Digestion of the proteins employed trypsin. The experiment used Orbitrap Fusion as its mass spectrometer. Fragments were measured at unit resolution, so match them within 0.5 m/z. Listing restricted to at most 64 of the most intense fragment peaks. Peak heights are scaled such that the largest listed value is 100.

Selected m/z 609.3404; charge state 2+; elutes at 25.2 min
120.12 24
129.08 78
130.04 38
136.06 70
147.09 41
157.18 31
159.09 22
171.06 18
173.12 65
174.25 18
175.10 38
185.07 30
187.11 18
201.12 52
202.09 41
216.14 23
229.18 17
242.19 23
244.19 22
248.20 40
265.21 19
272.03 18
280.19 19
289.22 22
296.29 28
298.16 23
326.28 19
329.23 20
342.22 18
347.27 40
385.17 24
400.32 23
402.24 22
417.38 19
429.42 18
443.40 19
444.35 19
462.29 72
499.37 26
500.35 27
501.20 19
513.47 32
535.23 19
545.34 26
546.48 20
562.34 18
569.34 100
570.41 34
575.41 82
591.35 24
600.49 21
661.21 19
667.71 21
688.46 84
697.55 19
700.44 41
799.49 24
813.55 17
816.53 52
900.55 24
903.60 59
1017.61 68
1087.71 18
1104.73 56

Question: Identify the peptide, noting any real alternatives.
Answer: LSNSQIIDVTK, 0.99

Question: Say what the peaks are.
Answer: y1-18 = 129.08, y1 = 147.09, a2 = 173.12, b2 = 201.12, y2 = 248.20, b3-17 = 298.16, y3-18 = 329.23, y3 = 347.27, b4-17 = 385.17, b4 = 402.24, y4 = 462.29, y5 = 575.41, precursor-18^2 = 600.49, y6 = 688.46, y7-17 = 799.49, y7 = 816.53, y8 = 903.60, y9 = 1017.61, y10 = 1104.73

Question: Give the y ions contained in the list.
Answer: y1, y2, y3, y4, y5, y6, y7, y8, y9 and y10.

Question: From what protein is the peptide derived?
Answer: Transcription elongation factor GreA (greA, P57464), residues 70 to 80.

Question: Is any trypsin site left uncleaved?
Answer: Zero.

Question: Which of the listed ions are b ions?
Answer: b2 and b4.